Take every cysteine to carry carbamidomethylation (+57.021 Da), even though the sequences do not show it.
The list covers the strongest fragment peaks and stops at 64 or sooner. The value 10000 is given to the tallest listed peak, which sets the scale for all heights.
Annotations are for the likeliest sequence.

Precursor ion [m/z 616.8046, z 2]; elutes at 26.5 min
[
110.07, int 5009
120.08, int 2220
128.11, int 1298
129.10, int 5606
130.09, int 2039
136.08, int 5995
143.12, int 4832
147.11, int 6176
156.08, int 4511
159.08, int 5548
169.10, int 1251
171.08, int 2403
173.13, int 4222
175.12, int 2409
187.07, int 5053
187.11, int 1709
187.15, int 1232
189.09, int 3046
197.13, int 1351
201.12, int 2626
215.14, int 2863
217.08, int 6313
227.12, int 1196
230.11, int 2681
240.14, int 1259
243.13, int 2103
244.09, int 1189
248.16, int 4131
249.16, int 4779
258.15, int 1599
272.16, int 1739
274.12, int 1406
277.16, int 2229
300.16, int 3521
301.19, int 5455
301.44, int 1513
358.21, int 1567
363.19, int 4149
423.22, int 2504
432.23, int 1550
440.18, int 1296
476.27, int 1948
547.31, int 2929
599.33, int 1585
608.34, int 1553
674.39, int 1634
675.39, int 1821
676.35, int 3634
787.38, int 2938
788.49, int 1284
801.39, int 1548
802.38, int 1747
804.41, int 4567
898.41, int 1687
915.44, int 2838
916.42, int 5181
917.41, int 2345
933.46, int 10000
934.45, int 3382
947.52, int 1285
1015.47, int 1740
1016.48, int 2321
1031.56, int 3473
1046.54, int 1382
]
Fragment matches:
m/z 933.46: y8
m/z 147.11: y1
m/z 129.10: y1-H2O
m/z 159.08: a2
m/z 916.42: y8-NH3
m/z 187.07: b2
m/z 804.41: y7
m/z 363.19: y3
m/z 248.16: y2
m/z 676.35: y6
m/z 300.16: b3
m/z 787.38: y7-NH3
m/z 547.31: y5
m/z 915.44: y8-H2O
m/z 130.09: y1-NH3
m/z 476.27: y4
m/z 272.16: a3
m/z 1046.54: y9
ID: DAIEQEAIDTK, 99%
Mods: none; Precursor error: +1.2 ppm; Backbone bonds with an ion: 9 of 10; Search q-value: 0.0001; Source protein: chitinase (chia.1, Q7ZVF1); Taxon: Danio rerio; Precursor neutral mass: 1231.595 Da

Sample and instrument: The sample comes from Danio rerio. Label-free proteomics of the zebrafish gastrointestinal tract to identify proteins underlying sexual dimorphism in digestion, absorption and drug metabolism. The protease used was trypsin. The fragmentation method was HCD, and the measurements were made on Q Exactive HF.